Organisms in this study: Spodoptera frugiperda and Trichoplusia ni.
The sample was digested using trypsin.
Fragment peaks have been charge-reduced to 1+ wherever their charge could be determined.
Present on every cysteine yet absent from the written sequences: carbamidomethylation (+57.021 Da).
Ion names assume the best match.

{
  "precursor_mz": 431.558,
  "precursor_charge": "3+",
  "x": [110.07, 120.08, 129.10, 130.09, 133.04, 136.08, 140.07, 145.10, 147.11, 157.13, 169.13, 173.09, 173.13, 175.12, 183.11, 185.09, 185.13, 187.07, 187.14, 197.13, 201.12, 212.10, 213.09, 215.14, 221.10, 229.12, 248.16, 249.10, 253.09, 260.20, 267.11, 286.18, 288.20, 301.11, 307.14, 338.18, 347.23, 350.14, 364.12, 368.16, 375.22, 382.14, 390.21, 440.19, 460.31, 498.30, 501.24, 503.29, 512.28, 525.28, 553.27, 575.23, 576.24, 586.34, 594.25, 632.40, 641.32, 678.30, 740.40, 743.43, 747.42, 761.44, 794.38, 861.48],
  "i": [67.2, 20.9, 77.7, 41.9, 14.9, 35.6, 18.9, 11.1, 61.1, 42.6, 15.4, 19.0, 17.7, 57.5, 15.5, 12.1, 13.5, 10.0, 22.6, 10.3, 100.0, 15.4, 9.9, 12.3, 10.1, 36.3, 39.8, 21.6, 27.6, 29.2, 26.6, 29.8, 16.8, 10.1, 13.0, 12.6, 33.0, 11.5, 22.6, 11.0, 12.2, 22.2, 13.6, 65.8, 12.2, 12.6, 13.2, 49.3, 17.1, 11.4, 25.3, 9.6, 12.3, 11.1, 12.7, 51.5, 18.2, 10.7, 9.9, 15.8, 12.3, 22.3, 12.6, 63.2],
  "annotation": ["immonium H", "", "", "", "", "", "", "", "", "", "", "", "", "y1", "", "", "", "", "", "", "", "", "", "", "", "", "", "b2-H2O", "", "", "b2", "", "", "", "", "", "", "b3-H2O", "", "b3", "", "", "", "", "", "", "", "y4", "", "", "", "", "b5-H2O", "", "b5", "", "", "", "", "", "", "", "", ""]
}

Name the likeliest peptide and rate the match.
EHTPEPVSIQR [98%]